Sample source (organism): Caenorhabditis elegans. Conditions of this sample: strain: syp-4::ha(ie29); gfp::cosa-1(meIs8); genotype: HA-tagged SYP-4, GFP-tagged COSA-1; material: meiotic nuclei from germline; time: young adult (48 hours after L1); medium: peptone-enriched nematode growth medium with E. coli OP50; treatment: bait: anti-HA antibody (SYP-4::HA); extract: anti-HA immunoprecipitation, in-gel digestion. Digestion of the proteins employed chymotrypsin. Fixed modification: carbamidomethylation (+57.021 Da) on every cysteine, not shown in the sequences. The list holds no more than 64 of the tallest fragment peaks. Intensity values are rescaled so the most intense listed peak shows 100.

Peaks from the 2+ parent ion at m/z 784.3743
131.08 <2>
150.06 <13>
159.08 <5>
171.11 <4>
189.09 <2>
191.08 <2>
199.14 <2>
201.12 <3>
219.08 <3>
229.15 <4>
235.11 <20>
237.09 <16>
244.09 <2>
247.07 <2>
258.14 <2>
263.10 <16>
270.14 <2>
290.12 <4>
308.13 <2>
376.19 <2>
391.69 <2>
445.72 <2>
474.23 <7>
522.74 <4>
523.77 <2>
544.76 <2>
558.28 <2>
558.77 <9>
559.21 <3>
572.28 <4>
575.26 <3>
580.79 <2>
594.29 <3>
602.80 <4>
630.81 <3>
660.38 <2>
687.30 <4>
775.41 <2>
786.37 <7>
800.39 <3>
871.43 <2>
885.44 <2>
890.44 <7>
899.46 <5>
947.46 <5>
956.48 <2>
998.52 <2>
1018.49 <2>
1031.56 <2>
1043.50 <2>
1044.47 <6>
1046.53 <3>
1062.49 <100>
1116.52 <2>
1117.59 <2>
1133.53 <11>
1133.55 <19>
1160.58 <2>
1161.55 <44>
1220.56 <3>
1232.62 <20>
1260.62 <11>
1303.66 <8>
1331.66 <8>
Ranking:
#1 DFIKRDDGDVVASM 0.99
Error: -0.5 ppm
Explained intensity: 77%
Bonds covered: 11 of 13
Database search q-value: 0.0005
Protein match: NUC153 domain-containing protein (nol-10, Q19974)
Location: 277-290
Taxon: Caenorhabditis elegans
Termini: one end was not made by the enzyme
Peak identities:
b(9) 1062.49
b(10) 1161.55
a(2) 235.11
a(11) 1232.62
a(10) 1133.55
y(2) 237.09
b(2) 263.10
y(1) 150.06
b(11) 1260.62
a(12) 1303.66
b(12) 1331.66
b(7) 890.44
b(8)^2 474.23
b(9)-H2O 1044.47
internal AS 159.08
b(8) 947.46
y(3)-H2O 290.12
b(9)-H2O^2 522.74
internal VA 171.11
b(10)-H2O^2 572.28
y(2)-H2O 219.08
b(11)^2 630.81
b(7)^2 445.72
b(6) 775.41
b(3) 376.19
internal VV 199.14
internal VAS 258.14
b(5) 660.38
internal AS-CO 131.08
y(3) 308.13